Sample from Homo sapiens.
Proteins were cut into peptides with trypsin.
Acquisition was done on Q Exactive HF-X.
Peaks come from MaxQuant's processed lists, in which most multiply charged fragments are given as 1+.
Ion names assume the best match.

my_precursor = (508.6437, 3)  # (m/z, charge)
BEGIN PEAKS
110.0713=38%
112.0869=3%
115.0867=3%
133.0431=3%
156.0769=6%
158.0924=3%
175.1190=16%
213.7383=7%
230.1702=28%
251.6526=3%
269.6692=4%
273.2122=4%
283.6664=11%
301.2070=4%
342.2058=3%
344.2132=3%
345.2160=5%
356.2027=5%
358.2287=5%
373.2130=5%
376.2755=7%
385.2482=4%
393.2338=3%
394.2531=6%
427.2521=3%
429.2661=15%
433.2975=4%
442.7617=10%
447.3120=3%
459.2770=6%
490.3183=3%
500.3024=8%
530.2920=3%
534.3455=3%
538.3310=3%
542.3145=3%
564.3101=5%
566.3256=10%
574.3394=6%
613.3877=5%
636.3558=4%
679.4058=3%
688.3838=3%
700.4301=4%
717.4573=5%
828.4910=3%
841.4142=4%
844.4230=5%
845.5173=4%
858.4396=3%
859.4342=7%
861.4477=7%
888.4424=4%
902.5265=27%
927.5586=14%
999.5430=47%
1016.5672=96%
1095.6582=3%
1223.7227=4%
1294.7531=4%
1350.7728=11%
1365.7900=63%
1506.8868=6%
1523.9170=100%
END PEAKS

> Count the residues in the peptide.
The peptide is 11 residues long.

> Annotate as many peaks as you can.
y1 +R at 175.1190, y5 at 717.4573, y6 +Q at 845.5173, y8 +HL at 1095.6582, y10 +GA at 1223.7227, b1 +(tmt)-A at 301.2070, b2 +G at 358.2287, b3 +A at 429.2661, b4 +H at 566.3256, b4++ at 283.6664, b5 +L at 679.4058, y1-NH3 at 158.0924, y5-NH3 at 700.4301, y6-NH3 at 828.4910, a1 at 273.2122, a4 at 538.3310, prec at 1523.9170, immonium H at 110.0713, immonium R-NH3 at 112.0869, intact tag at 230.1702

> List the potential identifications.
(tmt)-AGAHLQGGAK(tmt)R
P(correct): 99%

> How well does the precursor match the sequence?
Error -0.3 ppm vs. calculated m/z 508.6439.

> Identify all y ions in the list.
y1, y5, y6, y8 and y10.